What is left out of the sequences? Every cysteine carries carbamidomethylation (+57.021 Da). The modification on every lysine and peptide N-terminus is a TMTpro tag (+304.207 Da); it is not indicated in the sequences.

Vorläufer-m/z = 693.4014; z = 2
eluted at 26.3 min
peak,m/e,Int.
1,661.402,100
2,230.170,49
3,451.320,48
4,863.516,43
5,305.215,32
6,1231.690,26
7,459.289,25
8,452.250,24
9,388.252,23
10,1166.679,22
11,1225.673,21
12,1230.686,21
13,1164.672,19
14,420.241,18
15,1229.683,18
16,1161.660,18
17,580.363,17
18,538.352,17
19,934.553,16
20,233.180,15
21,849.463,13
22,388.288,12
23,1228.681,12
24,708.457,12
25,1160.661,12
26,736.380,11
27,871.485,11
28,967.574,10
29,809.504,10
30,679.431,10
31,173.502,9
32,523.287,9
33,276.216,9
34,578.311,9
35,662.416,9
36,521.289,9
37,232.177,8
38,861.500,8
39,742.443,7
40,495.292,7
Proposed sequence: M(+15.99)APSVEK (high, 99%)
Formula: C48[13C]14H106N10[15N]4O18S; Monoisotopic mass: 1384.7881 Da; Mass error: +0.1 ppm; Explained intensity: 45%; Bonds covered: 5 of 6; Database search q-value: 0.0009; Residues whose order the peaks leave open: P3-S4
Assignments: [(305.215, "cleaved tag"), (451.320, "y_1"), (452.250, "b_1"), (459.289, "b_2-CH4SO"), (495.292, "a_2"), (523.287, "b_2"), (580.363, "y_2"), (661.402, "p-CH4SO++"), (679.431, "y_3"), (742.443, "b_5-CH4SO"), (863.516, "y_5"), (871.485, "b_6-CH4SO"), (934.553, "y_6")]

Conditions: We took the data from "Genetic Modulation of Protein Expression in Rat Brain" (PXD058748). The analysed material came from Rattus norvegicus. Experimental condition: material: whole brain. The sample was digested using trypsin. The fragmentation method was HCD, and the measurements were made on Orbitrap Fusion.